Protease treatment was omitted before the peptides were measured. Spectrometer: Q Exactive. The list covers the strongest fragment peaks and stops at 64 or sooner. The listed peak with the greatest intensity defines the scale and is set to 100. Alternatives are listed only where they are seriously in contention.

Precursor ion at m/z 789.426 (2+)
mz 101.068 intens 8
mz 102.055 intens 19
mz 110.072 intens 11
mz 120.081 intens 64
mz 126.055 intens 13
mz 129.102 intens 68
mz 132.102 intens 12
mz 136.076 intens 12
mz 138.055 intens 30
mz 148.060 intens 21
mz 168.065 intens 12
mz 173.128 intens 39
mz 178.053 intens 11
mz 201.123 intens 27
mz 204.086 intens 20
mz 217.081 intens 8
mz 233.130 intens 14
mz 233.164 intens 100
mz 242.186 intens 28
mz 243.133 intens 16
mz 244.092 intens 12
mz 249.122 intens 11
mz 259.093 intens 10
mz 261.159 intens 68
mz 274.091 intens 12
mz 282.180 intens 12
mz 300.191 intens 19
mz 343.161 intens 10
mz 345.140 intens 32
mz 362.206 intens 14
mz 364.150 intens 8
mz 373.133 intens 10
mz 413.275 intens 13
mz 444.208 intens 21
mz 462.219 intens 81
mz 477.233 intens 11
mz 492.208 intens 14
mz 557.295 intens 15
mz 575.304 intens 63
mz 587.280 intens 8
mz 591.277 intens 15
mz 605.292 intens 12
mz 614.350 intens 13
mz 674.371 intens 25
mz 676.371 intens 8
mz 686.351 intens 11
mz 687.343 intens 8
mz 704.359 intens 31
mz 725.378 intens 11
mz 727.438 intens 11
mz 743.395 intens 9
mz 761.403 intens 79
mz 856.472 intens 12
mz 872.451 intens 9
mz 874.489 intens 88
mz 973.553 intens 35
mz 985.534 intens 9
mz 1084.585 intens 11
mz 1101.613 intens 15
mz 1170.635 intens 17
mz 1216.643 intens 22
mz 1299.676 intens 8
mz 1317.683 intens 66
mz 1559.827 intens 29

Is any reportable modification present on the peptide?
No, none.

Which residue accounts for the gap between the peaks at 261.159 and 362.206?
Gap: 101.047 | Match: threonine (T) | Residue mass: 101.048

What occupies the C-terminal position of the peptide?
Glutamate (E).

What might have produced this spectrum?
IFTDQVLSVLKGEE - 0.99

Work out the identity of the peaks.
y1 = 148.060 | y4 = 462.219 | y5 = 575.304 | y6 = 674.371 | y7 = 761.403 | y8 = 874.489 | y9 = 973.553 | y10 = 1101.613 | y11 = 1216.643 | y12 = 1317.683 | b2 = 261.159 | b3 = 362.206 | b4 = 477.233 | b5 = 605.292 | b6 = 704.359 | y2-H2O = 259.093 | y4-H2O = 444.208 | y5-H2O = 557.295 | y7-H2O = 743.395 | y8-H2O = 856.472 | y10-NH3 = 1084.585 | y12-H2O = 1299.676 | b5-H2O = 587.280 | b6-H2O = 686.351 | b9-H2O = 985.534 | b11-NH3++ = 614.350 | a2 = 233.164 | internal LS-CO = 173.128 | internal LS = 201.123 | internal TD = 217.081 | internal LK = 242.186 | internal DQ = 244.092 | internal FT = 249.122 | internal VLS-H2O = 282.180 | internal VLS = 300.191 | internal DQV = 343.161 | internal TDQ = 345.140 | internal FTD = 364.150 | internal LSVL = 413.275 | internal FTDQ = 492.208 | E immonium = 102.055 | F immonium = 120.081

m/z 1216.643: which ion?
m/z 1216.643: y11, the last 11 residues (DQVLSVLKGEE), charge 1+.